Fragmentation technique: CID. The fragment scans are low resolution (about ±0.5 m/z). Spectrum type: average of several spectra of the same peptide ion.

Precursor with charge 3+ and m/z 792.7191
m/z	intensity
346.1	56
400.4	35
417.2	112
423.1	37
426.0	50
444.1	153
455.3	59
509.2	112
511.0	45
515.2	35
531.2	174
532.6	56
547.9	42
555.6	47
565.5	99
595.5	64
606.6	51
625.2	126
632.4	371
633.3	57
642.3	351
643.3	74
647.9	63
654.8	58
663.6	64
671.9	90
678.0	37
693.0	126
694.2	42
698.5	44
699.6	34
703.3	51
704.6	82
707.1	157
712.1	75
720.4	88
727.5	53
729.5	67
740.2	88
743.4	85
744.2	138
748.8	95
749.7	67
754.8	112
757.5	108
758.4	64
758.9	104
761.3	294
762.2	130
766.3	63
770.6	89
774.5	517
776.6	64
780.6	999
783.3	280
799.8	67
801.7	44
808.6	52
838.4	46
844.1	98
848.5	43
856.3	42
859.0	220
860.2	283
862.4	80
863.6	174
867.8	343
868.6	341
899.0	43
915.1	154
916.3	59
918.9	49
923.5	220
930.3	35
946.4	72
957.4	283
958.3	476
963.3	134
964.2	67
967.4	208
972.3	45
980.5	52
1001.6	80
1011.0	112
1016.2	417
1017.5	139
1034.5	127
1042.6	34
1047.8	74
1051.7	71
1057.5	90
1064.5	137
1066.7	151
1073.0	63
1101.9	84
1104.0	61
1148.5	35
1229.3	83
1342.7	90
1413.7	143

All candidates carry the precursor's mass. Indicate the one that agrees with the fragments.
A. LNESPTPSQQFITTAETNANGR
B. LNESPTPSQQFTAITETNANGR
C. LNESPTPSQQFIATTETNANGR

Choice C, LNESPTPSQQFIATTETNANGR.

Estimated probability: 0.99
Interpreted peaks: 346.1: y3; 417.2: y4; 444.1: b4; 531.2: y5; 625.2: b6-NH3; 632.4: y6; 633.3: y6 13C; 642.3: b6; 643.3: b6 13C; 647.9: y12++; 671.9: b12++; 743.4: y7-H2O; 748.8: b14-H2O++; 761.3: y7; 762.2: y7 13C; 859.0: y16-H2O++; 862.4: y8; 867.8: y16++; 923.5: b17++; 946.4: y9-NH3; 963.3: y9; 964.2: y9 13C; 967.4: y18++; 980.5: b18++; 1016.2: b19++; 1034.5: y10; 1073.0: b20++; 1342.7: b12; 1413.7: b13